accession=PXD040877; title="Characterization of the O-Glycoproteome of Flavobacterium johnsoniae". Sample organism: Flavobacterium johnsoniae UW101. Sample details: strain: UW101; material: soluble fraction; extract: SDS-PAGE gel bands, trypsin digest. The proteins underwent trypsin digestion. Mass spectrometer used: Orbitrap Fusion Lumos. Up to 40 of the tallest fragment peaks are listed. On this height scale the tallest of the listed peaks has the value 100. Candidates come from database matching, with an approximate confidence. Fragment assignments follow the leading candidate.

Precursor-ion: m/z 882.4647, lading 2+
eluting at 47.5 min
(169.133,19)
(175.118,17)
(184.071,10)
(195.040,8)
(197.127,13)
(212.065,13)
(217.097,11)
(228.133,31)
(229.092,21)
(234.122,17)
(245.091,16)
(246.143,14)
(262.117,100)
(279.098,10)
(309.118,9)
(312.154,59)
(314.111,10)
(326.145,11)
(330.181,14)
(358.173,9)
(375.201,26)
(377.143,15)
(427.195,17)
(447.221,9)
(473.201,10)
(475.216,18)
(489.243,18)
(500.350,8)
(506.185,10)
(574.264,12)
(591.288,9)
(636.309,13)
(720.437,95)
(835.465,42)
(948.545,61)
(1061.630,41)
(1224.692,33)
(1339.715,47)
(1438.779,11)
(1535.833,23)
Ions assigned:
175.12,y1 +R
500.35,y4 +VIL
720.44,y6 +GY
835.47,y7 +D
948.55,y8 +L
1061.63,y9 +I
1224.69,y10 +Y
1339.72,y11 +D
1438.78,y12 +V
1535.83,y13 +P
229.09,b2 +NN
326.15,b3 +P
212.07,b2-NH3
309.12,b3-NH3
169.13,internal PV-CO
197.13,internal PV
279.10,internal DY
312.15,internal PVD
475.22,internal PVDY
Call: NNPVDYILDGYVILR
Match probability: 0.99
Modifications: none | Chemical formula: C81H126N20O24 | Mass error: -6.0 ppm | Share of listed intensity explained: 59% | Cleavages seen: 10 of 14 | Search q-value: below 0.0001